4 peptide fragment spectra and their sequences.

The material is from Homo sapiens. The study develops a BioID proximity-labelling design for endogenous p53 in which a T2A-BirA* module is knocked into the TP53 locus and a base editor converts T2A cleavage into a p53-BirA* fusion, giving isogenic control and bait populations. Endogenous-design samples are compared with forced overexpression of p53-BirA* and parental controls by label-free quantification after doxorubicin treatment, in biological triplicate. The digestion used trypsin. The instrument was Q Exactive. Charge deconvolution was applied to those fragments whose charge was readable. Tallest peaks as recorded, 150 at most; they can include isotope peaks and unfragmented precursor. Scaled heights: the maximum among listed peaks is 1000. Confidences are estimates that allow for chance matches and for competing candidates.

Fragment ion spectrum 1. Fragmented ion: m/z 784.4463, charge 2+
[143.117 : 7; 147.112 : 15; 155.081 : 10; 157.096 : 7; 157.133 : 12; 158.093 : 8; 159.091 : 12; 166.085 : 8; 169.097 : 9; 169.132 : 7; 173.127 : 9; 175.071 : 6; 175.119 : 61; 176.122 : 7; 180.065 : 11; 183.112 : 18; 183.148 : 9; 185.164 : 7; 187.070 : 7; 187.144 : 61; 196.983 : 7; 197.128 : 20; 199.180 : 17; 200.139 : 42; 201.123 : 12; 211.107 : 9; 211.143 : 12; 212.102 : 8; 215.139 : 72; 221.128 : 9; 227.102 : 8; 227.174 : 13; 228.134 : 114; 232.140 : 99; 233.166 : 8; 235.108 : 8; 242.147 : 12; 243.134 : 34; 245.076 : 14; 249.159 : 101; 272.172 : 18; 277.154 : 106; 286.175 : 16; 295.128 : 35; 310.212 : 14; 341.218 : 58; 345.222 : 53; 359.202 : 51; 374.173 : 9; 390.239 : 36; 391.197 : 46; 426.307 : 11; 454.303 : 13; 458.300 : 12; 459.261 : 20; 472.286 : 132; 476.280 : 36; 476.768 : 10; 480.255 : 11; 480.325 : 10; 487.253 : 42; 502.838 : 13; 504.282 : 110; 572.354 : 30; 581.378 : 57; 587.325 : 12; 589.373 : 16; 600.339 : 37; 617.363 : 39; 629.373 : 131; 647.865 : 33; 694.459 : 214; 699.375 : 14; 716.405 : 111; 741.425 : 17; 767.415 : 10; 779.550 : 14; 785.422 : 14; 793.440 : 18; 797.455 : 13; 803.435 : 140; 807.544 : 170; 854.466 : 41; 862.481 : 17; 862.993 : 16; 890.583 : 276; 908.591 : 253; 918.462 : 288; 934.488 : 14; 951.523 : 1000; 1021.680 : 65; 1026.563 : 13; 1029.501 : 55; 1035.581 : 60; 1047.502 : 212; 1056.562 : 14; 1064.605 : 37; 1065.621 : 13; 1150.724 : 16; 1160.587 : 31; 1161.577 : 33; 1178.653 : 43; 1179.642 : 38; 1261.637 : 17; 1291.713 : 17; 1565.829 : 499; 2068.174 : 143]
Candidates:
* YLLNIPGPIDIPSR: near certain
Precursor error: +0.7 ppm
Measured neutral mass: 1566.878 Da
Annotated peaks:
y1-NH3	158.093
y1	175.119
y1 13C	176.122
a2	249.159
b2	277.154
internal LLN	341.218
y3	359.202
b3	390.239
internal LLNI	454.303
y4	472.286
b4-NH3	487.253
b4	504.282
a5	589.373
b5-NH3	600.339
b5	617.363
y7	797.455
y8	854.466
y9-NH3	934.488
y9	951.523
y10	1064.605
y11	1178.653
y12	1291.713

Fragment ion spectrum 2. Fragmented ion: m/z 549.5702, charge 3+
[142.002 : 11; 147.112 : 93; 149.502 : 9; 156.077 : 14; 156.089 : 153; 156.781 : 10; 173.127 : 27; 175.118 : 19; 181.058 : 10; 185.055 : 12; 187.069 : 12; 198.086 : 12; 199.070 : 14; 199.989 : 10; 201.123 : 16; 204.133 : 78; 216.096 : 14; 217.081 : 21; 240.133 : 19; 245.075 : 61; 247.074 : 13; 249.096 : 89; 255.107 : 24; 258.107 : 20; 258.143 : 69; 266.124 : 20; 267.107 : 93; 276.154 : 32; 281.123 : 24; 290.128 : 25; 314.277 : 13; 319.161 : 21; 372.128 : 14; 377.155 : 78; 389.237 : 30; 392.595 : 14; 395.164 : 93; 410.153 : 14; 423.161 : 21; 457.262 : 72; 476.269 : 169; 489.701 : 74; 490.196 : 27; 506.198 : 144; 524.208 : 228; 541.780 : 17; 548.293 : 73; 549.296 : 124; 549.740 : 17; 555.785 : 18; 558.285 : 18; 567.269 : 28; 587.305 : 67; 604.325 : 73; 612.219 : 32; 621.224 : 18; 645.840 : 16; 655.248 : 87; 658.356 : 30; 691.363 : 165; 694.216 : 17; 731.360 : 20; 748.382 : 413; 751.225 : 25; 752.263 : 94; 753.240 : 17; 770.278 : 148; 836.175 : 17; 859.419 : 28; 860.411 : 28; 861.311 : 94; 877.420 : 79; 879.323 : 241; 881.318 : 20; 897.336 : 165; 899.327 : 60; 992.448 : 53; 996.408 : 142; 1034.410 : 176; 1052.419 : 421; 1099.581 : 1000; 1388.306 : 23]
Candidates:
* EHQEMDEGSQSLEK: near certain
Precursor error: -0.1 ppm
Measured neutral mass: 1645.689 Da
Annotated peaks:
y1	147.112
internal SL-CO	173.127
internal EG	187.069
b3²⁺	198.086
internal SL	201.123
internal SQ	216.096
internal DE-CO	217.081
internal DE	245.075
internal MD	247.074
b2-H2O	249.096
internal QE	258.107
y2-H2O	258.143
internal HQ	266.124
b2	267.107
y2	276.154
b3-H2O	377.155
y3	389.237
b3	395.164
y4	476.269
b4-H2O	506.198
b4	524.208
y5-NH3	587.305
y5	604.325
b11-NH3²⁺	621.224
b5	655.248
y6	691.363
y7-NH3	731.360
y7	748.382
b6-H2O	752.263
b6-NH3	753.240
b6	770.278
y8-H2O	859.419
y8	877.420
b7-H2O	881.318
b7	899.327
y9	992.448

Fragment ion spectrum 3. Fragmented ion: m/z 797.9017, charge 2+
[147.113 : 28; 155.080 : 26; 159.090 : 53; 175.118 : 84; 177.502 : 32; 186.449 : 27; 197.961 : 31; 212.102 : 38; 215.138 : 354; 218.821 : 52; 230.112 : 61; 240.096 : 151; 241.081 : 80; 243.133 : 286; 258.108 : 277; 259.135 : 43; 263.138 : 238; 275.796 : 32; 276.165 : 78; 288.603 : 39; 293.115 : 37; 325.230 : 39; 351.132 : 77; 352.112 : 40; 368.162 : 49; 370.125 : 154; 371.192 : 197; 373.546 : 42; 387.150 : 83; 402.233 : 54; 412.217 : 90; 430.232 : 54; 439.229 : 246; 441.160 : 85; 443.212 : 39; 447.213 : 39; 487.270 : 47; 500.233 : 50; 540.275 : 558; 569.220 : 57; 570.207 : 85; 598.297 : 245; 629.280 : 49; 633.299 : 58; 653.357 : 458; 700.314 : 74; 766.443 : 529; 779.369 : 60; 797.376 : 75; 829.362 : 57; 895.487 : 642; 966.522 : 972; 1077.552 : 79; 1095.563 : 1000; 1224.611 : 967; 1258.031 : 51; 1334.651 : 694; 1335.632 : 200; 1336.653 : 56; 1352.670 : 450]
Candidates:
* LEQEEAELLTYTR: near certain
Precursor error: +0.1 ppm
Measured neutral mass: 1593.789 Da
Annotated peaks:
y1	175.118
a2	215.138
internal EQ-CO	230.112
internal EQ-H2O	240.096
b2	243.133
internal EQ	258.108
y2-NH3	259.135
y2	276.165
b3	371.192
internal EQE	387.150
y3	439.229
internal EAEL	443.212
b4	500.233
y4	540.275
b5	629.280
y5	653.357
b6	700.314
y6	766.443
b7	829.362
y7	895.487
y8	966.522
y9-H2O	1077.552
y9	1095.563
y10	1224.611
y11-H2O	1334.651
y11-NH3	1335.632
y11	1352.670

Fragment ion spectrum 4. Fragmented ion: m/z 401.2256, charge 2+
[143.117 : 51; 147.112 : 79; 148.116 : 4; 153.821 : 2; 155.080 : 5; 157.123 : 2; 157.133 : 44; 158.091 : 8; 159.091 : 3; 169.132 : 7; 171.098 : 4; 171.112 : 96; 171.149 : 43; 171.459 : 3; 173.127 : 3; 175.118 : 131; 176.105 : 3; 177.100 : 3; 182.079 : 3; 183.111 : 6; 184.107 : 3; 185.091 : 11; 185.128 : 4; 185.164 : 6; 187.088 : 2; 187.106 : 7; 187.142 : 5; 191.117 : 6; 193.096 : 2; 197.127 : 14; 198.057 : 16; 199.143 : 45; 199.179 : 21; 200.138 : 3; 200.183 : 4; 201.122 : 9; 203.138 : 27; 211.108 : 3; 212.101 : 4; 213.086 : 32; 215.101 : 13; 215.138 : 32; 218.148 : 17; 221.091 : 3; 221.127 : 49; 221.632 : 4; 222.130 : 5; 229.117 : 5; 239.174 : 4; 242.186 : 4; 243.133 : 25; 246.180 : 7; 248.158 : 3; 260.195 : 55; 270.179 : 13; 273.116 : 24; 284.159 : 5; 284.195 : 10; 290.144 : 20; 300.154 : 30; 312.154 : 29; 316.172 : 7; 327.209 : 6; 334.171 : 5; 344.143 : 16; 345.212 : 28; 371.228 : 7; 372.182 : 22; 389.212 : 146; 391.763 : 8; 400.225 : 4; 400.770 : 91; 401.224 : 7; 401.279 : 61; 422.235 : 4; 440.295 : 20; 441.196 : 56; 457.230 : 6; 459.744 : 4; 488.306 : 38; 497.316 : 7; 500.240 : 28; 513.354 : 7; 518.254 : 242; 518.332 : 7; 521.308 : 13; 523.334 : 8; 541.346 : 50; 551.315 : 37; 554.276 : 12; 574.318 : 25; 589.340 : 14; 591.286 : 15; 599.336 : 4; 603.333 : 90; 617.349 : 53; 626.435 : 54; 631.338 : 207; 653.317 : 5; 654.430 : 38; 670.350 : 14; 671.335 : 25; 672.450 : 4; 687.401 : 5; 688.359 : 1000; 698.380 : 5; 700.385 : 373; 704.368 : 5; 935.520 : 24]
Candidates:
* IGLEVDR: near certain
Precursor error: -3.2 ppm
Measured neutral mass: 800.437 Da
Annotated peaks:
a2	143.117
y1-NH3	158.091
b2	171.112
y1	175.118
internal VD-CO	187.106
internal EV-CO	201.122
internal EV-H2O	211.108
internal VD	215.101
internal LE-CO	215.138
internal EV	229.117
internal LE	243.133
y2-NH3	273.116
b3	284.195
y2	290.144
internal GLE	300.154
y5²⁺	316.172
internal EVD	344.143
y3-NH3	372.182
y3	389.212
p²⁺	401.224
internal LEVD	457.230
y4-H2O	500.240
y4	518.254
y5	631.338
y6-H2O	670.350
y6-NH3	671.335
y6	688.359